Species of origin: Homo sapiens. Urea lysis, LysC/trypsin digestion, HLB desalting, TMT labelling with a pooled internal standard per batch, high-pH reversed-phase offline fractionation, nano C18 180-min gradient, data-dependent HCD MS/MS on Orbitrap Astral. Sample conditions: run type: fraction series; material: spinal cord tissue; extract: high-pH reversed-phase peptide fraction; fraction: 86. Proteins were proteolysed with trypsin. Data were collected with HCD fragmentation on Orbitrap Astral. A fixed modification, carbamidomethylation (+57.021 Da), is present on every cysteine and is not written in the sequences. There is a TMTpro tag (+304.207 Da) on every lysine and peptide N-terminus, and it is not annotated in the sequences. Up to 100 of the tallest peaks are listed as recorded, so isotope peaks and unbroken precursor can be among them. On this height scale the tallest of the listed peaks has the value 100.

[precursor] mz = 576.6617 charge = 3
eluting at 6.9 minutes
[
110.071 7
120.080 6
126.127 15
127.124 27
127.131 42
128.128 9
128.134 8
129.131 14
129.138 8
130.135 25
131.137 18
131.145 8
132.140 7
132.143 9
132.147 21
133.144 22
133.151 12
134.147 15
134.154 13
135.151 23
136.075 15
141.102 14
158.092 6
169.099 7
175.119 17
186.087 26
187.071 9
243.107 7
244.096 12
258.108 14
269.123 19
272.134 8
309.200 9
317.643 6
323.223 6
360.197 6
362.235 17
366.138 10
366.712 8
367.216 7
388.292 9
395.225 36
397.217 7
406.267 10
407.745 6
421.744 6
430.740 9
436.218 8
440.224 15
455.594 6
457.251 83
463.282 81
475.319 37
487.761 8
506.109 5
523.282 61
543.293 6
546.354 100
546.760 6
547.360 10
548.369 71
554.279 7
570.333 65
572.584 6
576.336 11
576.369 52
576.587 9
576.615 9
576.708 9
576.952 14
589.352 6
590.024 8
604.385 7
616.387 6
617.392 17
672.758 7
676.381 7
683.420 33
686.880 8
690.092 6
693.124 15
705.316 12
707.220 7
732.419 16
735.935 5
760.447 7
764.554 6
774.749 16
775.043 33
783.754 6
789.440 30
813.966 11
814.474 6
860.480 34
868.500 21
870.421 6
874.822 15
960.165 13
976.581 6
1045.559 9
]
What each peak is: 175.119 y1 +R, 360.197 y3 +AN, 457.251 y4 +P, 570.333 y5 +L, 683.420 y6 +L, 868.500 y8 +NA, 362.235 b1 +G, 475.319 b2 +I, 546.354 b3 +A, 617.392 b4 +A, 732.419 b5 +D, 789.440 b6 +G, 860.480 b7 +A, 1045.559 b9 +NA, 158.092 y1-NH3, 272.134 y2-NH3, 440.224 y4-NH3, 243.107 internal GAN, 258.108 internal AAD, 126.127 reporter, 127.124 reporter, 127.131 reporter, 128.128 reporter, 128.134 reporter, 129.131 reporter, 129.138 reporter, 130.135 reporter, 131.137 reporter, 131.145 reporter, 132.140 reporter, 132.143 reporter, 132.147 reporter, 133.144 reporter, 133.151 reporter, 134.147 reporter, 134.154 reporter, 135.151 reporter, 547.360 b3 13C
Leading candidate: GIAADGANALLPANR, probability 99%
Mods: only the fixed ones
Mass error: -1.0 ppm
Share of listed intensity explained: 50%
Cleavages seen: 12 of 14
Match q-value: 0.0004